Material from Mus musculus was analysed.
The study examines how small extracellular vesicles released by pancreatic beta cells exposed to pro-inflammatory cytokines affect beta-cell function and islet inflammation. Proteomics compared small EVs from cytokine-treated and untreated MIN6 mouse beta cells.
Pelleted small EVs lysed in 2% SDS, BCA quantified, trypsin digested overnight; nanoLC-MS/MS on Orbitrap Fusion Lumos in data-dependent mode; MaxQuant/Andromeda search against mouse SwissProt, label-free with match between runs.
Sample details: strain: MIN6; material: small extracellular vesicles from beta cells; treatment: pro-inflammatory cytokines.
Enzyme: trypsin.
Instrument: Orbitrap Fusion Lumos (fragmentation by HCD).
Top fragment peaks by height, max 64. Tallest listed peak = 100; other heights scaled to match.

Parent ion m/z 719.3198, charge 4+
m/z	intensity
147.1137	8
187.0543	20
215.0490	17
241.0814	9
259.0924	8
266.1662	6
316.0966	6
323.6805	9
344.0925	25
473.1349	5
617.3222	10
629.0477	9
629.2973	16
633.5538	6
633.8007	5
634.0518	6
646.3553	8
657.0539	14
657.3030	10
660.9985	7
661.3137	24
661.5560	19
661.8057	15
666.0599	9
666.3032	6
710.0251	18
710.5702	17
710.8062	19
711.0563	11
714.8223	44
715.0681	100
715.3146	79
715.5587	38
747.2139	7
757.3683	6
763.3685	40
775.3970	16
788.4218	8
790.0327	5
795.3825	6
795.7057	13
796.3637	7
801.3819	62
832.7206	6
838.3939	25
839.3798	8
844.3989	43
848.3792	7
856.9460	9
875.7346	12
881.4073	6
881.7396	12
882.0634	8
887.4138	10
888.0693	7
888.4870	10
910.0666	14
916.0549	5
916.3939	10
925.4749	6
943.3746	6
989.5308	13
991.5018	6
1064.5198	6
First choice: C[Pyro-carbamidomethyl]AEENC[Carbamidomethyl]FMHHTEKEVTLEDRLDK (confidence 75%); other (confidence 25%)
Ions assigned: y1 (147.1137); y4²⁺ (266.1662); y5 (646.3553); y5²⁺ (323.6805); y6 (775.3970); y7 (888.4870); y8 (989.5308); y13²⁺ (788.4218); y14²⁺ (856.9460); y15²⁺ (925.4749); y15³⁺ (617.3222); y16³⁺ (660.9985); y17²⁺ (1064.5198); y17³⁺ (710.0251); y18³⁺ (763.3685); y19³⁺ (801.3819); y20³⁺ (844.3989); y20⁴⁺ (633.5538); y21³⁺ (887.4138); b2 (215.0490); b3 (344.0925); b4 (473.1349); b6 (747.2139); b15²⁺ (943.3746); b22³⁺ (910.0666); a2 (187.0543); a3 (316.0966); p-H2O⁴⁺ (714.8223); p-NH3⁴⁺ (715.0681); int. EE-H2O (241.0814); int. EE (259.0924); y20⁴⁺+i (633.8007); y20⁴⁺+2i (634.0518); p-NH3⁴⁺+i (715.3146)